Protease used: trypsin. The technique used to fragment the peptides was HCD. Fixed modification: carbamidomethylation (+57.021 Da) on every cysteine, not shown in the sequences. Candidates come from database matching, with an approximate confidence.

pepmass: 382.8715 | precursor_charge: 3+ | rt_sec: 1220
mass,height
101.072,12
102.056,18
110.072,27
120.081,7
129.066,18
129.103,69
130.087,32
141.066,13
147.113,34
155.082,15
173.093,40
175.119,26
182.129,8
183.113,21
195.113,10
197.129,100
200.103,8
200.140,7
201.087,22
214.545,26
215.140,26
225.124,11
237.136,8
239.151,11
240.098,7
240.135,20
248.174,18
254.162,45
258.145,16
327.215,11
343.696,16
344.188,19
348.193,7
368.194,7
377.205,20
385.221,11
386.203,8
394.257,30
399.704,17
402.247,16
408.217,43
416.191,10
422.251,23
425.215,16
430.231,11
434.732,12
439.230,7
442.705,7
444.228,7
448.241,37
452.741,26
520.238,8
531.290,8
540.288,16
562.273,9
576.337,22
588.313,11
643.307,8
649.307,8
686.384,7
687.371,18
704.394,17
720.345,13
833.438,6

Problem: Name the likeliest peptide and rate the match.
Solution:
  ELAEQKATEK	99%

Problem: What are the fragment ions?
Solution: 129.103 [y1-H2O], 408.217 [y7-H2O++], 448.241 [y4], 147.113 [y1], 130.087 [y1-NH3], 452.741 [y8++], 215.140 [a2], 576.337 [y5], 377.205 [y3], 344.188 [y6-NH3++], 687.371 [y6-NH3], 102.056 [a1], 704.394 [y6], 258.145 [y2-H2O], 343.696 [y6-H2O++], 101.072 [imm Q], 225.124 [b2-H2O], 430.231 [y4-H2O], 386.203 [int(EQK)], 444.228 [y8-NH3++], 368.194 [int(EQK-H2O)], 686.384 [y6-H2O], 833.438 [y7]

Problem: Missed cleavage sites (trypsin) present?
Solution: After K6; 1 in total.